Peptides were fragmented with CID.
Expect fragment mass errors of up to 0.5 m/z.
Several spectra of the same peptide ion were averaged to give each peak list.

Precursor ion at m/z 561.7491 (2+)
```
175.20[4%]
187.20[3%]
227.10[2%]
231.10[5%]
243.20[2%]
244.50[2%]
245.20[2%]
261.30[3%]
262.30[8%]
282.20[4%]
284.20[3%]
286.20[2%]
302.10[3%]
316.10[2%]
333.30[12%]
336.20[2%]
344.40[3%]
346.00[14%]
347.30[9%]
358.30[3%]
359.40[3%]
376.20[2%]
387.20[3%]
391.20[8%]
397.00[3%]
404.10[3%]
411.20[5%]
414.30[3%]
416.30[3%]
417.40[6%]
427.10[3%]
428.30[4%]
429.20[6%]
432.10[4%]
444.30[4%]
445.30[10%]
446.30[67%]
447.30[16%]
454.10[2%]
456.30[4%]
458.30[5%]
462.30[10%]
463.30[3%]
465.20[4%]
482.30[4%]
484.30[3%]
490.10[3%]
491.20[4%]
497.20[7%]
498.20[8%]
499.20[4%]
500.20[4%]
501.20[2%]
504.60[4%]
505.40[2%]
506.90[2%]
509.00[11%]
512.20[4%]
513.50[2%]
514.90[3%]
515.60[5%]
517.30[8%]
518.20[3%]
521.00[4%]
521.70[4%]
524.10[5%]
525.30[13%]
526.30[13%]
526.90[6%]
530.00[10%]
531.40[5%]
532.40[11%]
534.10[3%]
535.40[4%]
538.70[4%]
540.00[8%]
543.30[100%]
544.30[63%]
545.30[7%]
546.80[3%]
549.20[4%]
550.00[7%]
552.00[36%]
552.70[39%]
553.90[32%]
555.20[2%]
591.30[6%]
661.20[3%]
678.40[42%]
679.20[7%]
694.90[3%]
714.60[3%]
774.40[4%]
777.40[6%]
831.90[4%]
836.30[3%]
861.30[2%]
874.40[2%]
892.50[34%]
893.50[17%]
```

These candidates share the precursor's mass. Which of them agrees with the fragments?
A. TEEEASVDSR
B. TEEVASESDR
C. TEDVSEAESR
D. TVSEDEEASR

C, which is TEDVSEAESR. b and y ions with a match: 7 for A, 5 for B, 15 for C and 9 for D.

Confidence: almost certain, 99%
Assignments: 175.20 y1 | 231.10 b2 | 245.20 y2-NH3 | 262.30 y2 | 391.20 y3 | 444.30 y4-H2O | 445.30 b4 | 462.30 y4 | 463.30 y4 13C | 532.40 b5 | 552.70 precursor-H2O^2 | 678.40 y6 | 892.50 y8 | 893.50 y8 13C